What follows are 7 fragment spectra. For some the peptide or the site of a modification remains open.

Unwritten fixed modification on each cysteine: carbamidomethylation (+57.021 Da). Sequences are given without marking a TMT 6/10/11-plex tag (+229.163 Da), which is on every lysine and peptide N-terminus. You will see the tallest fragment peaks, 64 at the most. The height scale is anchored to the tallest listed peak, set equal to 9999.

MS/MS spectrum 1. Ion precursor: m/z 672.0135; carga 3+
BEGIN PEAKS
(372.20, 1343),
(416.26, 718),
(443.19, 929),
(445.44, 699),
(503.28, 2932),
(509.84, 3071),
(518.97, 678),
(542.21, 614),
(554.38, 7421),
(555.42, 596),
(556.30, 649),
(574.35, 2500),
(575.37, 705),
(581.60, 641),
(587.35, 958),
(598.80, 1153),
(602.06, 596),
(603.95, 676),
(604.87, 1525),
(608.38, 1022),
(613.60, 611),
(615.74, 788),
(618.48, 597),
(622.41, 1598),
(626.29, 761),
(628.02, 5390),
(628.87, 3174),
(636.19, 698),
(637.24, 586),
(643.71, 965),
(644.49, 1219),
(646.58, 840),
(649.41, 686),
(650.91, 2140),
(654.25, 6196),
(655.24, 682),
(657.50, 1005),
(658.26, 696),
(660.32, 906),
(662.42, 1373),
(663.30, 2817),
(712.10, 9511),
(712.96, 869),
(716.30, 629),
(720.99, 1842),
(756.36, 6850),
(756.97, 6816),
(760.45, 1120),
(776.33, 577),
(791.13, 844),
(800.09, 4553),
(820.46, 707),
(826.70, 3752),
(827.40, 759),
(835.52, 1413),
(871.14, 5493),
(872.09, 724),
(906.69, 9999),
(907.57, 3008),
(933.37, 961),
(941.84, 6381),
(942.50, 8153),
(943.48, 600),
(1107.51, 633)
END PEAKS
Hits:
- NFESLSEAFSVASAAAAL [very likely, 90%]
Fragment annotation: b16^2 = 906.69 | b11-H2O^2 = 712.10 | b12^2 = 756.36 | b17^2 = 941.84 | b15^2 = 871.14 | b9^2 = 628.02 | b13^2 = 800.09 | b14-H2O^2 = 826.70 | y6 = 503.28 | y7 = 574.35 | b11^2 = 720.99 | b14^2 = 835.52 | b10-H2O^2 = 662.42 | y9 = 760.45 | b13-H2O^2 = 791.13 | y5 = 416.26 | b5 = 820.46 | y7 isotope = 575.37 | y7-H2O = 556.30

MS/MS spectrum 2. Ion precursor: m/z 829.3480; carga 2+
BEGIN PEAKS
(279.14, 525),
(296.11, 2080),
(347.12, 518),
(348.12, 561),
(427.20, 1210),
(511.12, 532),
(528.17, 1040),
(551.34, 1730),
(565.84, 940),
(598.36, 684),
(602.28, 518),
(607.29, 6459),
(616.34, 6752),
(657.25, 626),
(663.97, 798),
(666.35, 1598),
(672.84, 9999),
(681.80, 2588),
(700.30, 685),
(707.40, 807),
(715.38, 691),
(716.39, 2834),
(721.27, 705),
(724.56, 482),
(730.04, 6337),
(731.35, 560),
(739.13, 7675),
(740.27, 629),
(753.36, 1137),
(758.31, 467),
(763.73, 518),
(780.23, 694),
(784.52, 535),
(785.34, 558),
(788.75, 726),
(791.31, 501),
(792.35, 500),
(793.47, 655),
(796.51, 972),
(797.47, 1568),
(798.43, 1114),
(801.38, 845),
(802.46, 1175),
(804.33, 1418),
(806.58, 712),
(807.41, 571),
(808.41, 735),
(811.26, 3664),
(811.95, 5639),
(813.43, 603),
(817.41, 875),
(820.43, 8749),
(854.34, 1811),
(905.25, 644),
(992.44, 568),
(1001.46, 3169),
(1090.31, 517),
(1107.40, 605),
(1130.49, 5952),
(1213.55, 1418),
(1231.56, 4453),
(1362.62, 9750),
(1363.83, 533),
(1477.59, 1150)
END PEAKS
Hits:
- SAYDSTM[Oxidation]ETMNY [near certain, 99%]
Fragment annotation: b10 = 1362.62 | prec-H2O^2 = 820.43 | b8 = 1130.49 | b9 = 1231.56 | b7 = 1001.46 | y2 = 296.11 | b6 = 854.34 | b3 = 551.34 | b4 = 666.35 | y6 = 804.33 | b9-H2O = 1213.55 | y3 = 427.20 | b5 = 753.36 | y4 = 528.17 | y7 = 905.25 | y5 = 657.25 | y9 = 1107.40 | y8 = 992.44 | y4-NH3 = 511.12 | y2-NH3 = 279.14 | y9-NH3 = 1090.31

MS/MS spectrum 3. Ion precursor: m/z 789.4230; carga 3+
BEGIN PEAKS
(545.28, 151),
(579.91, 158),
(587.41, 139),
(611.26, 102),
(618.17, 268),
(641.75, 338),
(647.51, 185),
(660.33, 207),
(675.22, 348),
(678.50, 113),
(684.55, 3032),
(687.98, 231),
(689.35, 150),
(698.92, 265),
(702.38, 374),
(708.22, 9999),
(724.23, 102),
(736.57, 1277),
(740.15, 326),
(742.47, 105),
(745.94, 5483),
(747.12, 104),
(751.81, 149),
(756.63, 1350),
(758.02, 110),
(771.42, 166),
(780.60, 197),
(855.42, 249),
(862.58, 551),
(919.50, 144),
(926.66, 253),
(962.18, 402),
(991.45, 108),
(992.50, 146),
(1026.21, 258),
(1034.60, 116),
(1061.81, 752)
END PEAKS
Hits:
- EAEKLESEHPDQAQAIL [very likely, 90%]
Fragment annotation: b15^3 = 708.22 | b16^3 = 745.94 | b14^3 = 684.55 | b9^2 = 756.63 | b15^2 = 1061.81 | b11^2 = 862.58 | b13^2 = 962.18 | b14^2 = 1026.21 | b12^2 = 926.66 | y8 = 855.42 | b8^2 = 687.98 | y12-H2O^2 = 660.33

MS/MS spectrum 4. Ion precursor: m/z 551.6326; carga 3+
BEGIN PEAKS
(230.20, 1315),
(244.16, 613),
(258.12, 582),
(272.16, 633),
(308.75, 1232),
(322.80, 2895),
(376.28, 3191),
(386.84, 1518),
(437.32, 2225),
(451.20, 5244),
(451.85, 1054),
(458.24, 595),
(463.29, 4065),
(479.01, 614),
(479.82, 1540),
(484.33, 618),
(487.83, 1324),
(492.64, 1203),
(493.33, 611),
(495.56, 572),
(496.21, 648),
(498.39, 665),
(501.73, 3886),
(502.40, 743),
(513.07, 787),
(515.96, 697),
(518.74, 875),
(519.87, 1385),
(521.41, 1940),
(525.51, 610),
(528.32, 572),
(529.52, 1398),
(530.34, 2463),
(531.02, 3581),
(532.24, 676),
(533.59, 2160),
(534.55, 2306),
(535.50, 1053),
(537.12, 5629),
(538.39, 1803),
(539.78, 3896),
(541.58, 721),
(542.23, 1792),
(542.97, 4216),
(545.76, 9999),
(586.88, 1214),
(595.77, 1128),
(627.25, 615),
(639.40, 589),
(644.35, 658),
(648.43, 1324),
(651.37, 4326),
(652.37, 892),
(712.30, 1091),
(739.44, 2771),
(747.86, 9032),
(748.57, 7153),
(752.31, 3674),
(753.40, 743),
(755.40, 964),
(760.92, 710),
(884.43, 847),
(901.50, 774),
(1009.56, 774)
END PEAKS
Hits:
- REEQETTSSK [near certain, 99%]
Fragment annotation: prec-H2O^3 = 545.76 | b5^2 = 451.20 | y4 = 651.37 | y2 = 463.29 | b6^2 = 501.73 | y5 = 752.31 | y1 = 376.28 | b3^2 = 322.80 | b4^2 = 386.84 | b8-H2O^2 = 586.88 | b8^2 = 595.77 | b4-NH3 = 755.40 | y4 isotope = 652.37 | b5 = 901.50 | y7 = 1009.56 | y5 isotope = 753.40 | b2-NH3 = 498.39 | b3 = 644.35 | b3-NH3 = 627.25 | b9^2 = 639.40 | b2^2 = 258.12

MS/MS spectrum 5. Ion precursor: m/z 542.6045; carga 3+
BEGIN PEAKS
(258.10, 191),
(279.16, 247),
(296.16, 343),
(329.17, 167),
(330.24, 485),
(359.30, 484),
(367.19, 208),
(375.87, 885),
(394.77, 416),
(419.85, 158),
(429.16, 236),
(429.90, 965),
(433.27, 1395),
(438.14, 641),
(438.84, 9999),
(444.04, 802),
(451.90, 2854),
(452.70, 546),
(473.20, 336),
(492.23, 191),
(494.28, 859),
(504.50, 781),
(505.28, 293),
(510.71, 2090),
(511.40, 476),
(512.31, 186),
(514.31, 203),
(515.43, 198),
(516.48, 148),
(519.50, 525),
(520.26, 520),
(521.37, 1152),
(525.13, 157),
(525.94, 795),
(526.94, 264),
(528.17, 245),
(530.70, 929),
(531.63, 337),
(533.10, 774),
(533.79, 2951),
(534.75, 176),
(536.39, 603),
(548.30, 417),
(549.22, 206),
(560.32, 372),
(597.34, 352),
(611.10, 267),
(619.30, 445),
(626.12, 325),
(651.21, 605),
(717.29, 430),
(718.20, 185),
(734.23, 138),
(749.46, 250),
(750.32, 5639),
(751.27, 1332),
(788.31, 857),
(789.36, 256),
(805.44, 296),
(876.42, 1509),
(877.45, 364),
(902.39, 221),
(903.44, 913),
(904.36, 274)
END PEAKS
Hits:
- SSSCVPCADGK [near certain, 99%]
Fragment annotation: y6^2 = 438.84 | b5 = 750.32 | y6 = 876.42 | y2 = 433.27 | b5 isotope = 751.27 | y6-H2O^2 = 429.90 | b8-H2O^2 = 530.70 | b5^2 = 375.87 | b4 = 651.21 | y4 = 619.30 | y3 = 548.30 | y6 isotope = 877.45 | b9^2 = 597.34 | b3-H2O = 473.20

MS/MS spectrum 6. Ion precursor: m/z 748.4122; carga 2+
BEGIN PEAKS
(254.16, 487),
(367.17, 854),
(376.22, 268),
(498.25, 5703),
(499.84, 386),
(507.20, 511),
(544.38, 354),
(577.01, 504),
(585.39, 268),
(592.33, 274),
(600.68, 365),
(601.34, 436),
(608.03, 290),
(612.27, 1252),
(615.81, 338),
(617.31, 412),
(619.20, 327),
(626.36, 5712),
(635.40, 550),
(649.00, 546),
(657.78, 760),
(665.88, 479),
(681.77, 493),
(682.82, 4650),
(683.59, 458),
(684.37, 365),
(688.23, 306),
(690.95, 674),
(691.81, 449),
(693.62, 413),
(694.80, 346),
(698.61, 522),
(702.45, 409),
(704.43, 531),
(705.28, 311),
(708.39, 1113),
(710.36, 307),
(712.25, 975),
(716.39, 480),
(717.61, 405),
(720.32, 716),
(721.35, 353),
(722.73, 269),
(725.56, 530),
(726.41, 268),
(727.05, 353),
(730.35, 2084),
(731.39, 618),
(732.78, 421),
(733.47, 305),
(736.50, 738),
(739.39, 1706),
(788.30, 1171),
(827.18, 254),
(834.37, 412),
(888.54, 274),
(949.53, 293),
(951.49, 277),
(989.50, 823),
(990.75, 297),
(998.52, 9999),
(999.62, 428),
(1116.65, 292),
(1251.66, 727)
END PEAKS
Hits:
- AEDDQPLPGVLL [toss-up, 55%]
- anything else [toss-up, 45%]
Fragment annotation: b7 = 998.52 | y5 = 498.25 | prec-H2O^2 = 739.39 | b5 = 788.30 | y7 = 708.39 | b10 = 1251.66 | b7 isotope = 999.62 | y9 = 951.49

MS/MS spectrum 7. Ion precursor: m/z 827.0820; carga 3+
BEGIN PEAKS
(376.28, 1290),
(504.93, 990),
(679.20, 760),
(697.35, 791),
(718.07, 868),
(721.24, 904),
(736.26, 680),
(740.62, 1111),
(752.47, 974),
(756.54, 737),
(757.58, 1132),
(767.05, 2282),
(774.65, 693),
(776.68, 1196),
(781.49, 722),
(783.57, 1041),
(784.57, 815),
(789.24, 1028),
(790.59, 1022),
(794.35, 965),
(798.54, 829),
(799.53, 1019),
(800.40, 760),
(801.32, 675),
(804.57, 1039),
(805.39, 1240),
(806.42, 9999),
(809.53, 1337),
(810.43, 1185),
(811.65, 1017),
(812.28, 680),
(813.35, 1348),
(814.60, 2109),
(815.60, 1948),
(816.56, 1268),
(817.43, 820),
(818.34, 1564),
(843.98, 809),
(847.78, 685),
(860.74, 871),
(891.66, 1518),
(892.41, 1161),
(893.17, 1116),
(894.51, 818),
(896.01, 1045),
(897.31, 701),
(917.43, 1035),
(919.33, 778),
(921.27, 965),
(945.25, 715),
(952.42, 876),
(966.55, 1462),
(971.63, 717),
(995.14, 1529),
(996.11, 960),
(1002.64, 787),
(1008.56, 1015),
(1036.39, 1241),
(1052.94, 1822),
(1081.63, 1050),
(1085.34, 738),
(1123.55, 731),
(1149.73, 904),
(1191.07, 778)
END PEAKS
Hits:
- AGTFQAFEQFGQQLLAHGHY [likely, 75%]
- anything else [long shot, 25%]
Fragment annotation: b19^3 = 767.05 | y3 = 376.28 | b6 = 805.39 | b8 = 1081.63 | b19^2 = 1149.73 | b7 = 952.42 | y6 = 697.35 | y10 = 1123.55

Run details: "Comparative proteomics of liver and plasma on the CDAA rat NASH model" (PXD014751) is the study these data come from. The material is from Rattus norvegicus. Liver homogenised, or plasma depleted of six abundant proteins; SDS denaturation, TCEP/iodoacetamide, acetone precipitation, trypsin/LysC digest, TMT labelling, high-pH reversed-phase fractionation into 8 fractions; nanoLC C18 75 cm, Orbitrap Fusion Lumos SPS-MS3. Sample details: strain: Han Wistar (RjHan:WI); time: 12 weeks on diet; diet: CDAA and CSAA animals mixed in one TMT plex. Enzyme: trypsin. Spectra from Orbitrap Fusion Lumos, fragmentation method CID. Fragment m/z values are accurate only to about 0.5.